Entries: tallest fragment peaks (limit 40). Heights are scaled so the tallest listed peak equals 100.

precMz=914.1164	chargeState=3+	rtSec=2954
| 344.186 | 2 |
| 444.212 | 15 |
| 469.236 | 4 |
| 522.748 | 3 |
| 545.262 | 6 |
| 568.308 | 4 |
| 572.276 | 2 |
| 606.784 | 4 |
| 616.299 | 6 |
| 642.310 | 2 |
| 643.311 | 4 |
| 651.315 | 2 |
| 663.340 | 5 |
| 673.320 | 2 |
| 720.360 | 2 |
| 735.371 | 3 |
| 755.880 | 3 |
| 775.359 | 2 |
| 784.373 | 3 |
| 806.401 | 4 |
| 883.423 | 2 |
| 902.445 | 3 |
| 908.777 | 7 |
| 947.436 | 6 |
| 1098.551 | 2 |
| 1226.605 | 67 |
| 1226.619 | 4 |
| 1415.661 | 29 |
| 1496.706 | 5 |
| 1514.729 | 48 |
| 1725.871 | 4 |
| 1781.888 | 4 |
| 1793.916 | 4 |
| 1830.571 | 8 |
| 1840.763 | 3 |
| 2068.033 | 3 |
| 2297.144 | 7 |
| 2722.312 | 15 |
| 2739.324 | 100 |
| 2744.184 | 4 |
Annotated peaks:
444.21,y4
545.26,y5
616.30,y6
673.32,y7
902.45,y9
1226.62,y13
663.34,y14^2
720.36,y15^2
755.88,y16^2
1793.92,y19
784.37,b8
947.44,b9
522.75,b10^2
572.28,b11^2
651.32,b13^2
1415.66,b14
1514.73,b15
806.40,b16^2
1781.89,b18
2068.03,b21
1098.55,b23^2
2297.14,b24
606.78,b12-18^2
642.31,b13-18^2
1496.71,b15-18
469.24,internal-PVSAN
568.31,internal-PVSANV
Possible sequences:
* GGHYQAGLYPVSANVPLGGQTGATPDGR [99%]
Modifications: none
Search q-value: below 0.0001
Residues whose order the peaks leave open: G1-L8, L17-G18, Q20-T21, P25-R28

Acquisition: The protein sample was treated with trypsin for digestion.